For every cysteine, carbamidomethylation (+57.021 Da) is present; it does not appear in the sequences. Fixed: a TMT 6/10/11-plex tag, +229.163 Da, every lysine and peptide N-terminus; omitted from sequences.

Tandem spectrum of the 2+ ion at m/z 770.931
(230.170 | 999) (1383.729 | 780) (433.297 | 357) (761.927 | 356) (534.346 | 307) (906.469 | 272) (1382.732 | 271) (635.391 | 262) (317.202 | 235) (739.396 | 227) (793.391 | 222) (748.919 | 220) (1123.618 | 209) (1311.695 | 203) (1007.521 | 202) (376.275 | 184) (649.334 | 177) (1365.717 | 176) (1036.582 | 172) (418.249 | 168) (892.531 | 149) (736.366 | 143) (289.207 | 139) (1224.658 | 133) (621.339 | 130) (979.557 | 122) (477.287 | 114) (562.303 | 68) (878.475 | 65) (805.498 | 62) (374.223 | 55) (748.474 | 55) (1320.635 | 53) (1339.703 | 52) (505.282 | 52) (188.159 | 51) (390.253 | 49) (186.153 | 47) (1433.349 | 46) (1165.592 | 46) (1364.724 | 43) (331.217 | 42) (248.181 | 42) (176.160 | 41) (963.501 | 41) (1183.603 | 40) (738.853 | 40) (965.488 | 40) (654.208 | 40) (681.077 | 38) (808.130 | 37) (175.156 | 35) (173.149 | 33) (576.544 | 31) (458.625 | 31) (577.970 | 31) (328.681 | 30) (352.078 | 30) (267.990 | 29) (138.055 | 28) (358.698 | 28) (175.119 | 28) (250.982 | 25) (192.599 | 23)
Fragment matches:
230.170  whole tag
289.207  a(1)
317.202  b(1)
376.275  y(1)
390.253  a(2)
418.249  b(2)
433.297  y(2)
477.287  a(3)
505.282  b(3)
534.346  y(3)
562.303  b(4)
621.339  a(5)
635.391  y(4)
649.334  b(5)
736.366  b(6)
748.474  y(5)
761.927  precursor-H2O(2+)
793.391  b(7)
805.498  y(6)
878.475  a(8)
892.531  y(7)
906.469  b(8)
979.557  y(8)
1007.521  b(9)
1036.582  y(9)
1123.618  y(10)
1165.592  b(11)
1224.658  y(11)
ID: STSGSSGLTTGK
Assignment confidence: 99%
Matched intensity: 64%; Source protein: MICOS complex subunit MIC60 (IMMT, Q16891)

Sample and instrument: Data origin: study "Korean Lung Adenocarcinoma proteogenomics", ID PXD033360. Biological source: Homo sapiens. Recorded for this sample: material: lung tissue; clinical group: never-smoker lung adenocarcinoma without EGFR or ALK alteration; extract: tryptic peptides, high-pH reversed-phase fraction, global proteome; fraction: 21. Digested with trypsin. Fragmentation by HCD; spectra measured on Q Exactive.